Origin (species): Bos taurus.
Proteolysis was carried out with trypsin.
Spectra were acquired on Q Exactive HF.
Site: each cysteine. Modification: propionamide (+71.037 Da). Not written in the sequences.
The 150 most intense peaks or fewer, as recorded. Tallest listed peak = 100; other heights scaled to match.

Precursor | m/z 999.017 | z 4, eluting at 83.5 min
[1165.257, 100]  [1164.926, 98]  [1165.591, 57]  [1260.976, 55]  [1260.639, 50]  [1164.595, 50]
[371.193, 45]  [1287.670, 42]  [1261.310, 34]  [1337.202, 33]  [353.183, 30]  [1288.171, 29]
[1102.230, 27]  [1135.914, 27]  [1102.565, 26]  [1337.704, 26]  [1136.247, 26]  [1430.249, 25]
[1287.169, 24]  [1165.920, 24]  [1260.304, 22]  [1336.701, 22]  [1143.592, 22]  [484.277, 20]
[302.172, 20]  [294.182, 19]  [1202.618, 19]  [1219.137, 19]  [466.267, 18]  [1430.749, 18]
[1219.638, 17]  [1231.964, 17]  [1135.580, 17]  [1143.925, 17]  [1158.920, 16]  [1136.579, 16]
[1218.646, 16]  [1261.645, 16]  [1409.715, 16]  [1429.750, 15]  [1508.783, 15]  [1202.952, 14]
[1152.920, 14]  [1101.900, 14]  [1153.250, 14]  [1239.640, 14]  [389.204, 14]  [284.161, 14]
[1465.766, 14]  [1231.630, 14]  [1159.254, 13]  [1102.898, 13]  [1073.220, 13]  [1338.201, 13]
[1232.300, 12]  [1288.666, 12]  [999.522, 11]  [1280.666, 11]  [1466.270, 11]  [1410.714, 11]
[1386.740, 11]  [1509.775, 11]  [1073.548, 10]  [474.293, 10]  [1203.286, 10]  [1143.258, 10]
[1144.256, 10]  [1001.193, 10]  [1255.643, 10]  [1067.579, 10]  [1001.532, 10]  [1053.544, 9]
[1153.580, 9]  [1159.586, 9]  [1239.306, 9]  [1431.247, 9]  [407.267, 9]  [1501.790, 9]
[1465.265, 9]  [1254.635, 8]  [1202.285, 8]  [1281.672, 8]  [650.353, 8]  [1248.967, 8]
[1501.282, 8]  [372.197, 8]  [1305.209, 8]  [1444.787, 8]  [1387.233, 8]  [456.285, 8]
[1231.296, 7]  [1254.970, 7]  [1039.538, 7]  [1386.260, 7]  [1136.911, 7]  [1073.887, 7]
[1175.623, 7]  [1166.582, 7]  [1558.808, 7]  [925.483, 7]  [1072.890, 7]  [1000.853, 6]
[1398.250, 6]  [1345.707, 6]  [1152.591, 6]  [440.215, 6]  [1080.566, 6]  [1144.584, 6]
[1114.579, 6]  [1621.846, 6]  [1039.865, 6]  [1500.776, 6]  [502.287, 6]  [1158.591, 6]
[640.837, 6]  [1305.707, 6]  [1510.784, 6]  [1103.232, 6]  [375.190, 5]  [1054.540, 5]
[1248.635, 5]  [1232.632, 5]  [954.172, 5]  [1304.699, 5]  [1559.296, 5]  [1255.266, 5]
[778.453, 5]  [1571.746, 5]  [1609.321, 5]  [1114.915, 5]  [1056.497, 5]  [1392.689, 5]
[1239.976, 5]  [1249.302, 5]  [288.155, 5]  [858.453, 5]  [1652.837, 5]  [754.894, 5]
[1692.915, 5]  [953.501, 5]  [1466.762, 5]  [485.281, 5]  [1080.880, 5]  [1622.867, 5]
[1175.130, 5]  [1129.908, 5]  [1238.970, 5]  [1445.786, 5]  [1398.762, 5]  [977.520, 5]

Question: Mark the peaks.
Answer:
mz,ion
294.18,y2
407.27,y3
650.35,y5
778.45,y6
925.48,y7
1053.54,y8
1280.67,y10
640.84,y10^2
1409.72,y11
1508.78,y12
754.89,y12^2
1621.85,y13
1692.92,y14
1175.13,y20^2
1218.65,y21^2
1287.17,y22^2
858.45,y22^3
1336.70,y23^2
1386.26,y24^2
1429.75,y25^2
953.50,y25^3
1465.27,y26^2
1500.78,y27^2
1000.85,y27^3
1072.89,y29^3
1101.90,y30^3
1135.58,y31^3
1164.60,y32^3
1202.29,y33^3
1231.30,y34^3
1260.30,y35^3
302.17,b3
389.20,b4
502.29,b5
1345.71,y11-CH4SO
1392.69,y11-NH3
1444.79,y12-CH4SO
1304.70,y23-CH4SO^2
284.16,b3-H2O
371.19,b4-H2O
484.28,b5-H2O
474.29,a5
288.16,int LSS
375.19,int SSIS
372.20,b4-H2O M+1
485.28,b5-H2O M+1
1001.19,y27^3 M+1
1001.53,y27^3 M+2
1054.54,y8 M+1
1073.22,y29^3 M+1
1073.55,y29^3 M+2
1073.89,y29^3 M+3
1102.23,y30^3 M+1
1102.57,y30^3 M+2
1102.90,y30^3 M+3
1135.91,y31^3 M+1
1136.25,y31^3 M+2
1136.58,y31^3 M+3
1164.93,y32^3 M+1
1165.26,y32^3 M+2
1165.59,y32^3 M+3
1175.62,y20^2 M+1
1202.62,y33^3 M+1
1202.95,y33^3 M+2
1203.29,y33^3 M+3
1219.14,y21^2 M+1
1219.64,y21^2 M+2
1231.63,y34^3 M+1
1231.96,y34^3 M+2
1232.30,y34^3 M+3
1260.64,y35^3 M+1
1260.98,y35^3 M+2
1261.31,y35^3 M+3
1281.67,y10 M+1
1287.67,y22^2 M+1
1288.17,y22^2 M+2
1288.67,y22^2 M+3
1305.21,y23-CH4SO^2 M+1
1305.71,y23-CH4SO^2 M+2
1337.20,y23^2 M+1
1337.70,y23^2 M+2
1338.20,y23^2 M+3
1410.71,y11 M+1
1430.25,y25^2 M+1
1430.75,y25^2 M+2
1431.25,y25^2 M+3
1445.79,y12-CH4SO M+1
1465.77,y26^2 M+1
1466.27,y26^2 M+2
1466.76,y26^2 M+3
1501.28,y27^2 M+1
1501.79,y27^2 M+2
1509.78,y12 M+1
1510.78,y12 M+2

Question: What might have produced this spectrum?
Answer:
* TLSSISTSTDAASVVHSTDLVVEAIVENLQM[+15.9949]KNELFK - 99%

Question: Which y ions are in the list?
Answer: y2, y3, y5, y6, y7, y8, y10, y11, y12, y13, y14, y20, y21, y22, y23, y24, y25, y26, y27, y29, y30, y31, y32, y33, y34 and y35.

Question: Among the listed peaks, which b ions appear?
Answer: b3, b4 and b5.

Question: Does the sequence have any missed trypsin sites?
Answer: No cut occurred after K32, so the count is 1.

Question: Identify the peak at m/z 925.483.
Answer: mz=925.483; ion=y7; description=the last 7 residues (MKNELFK), charge 1+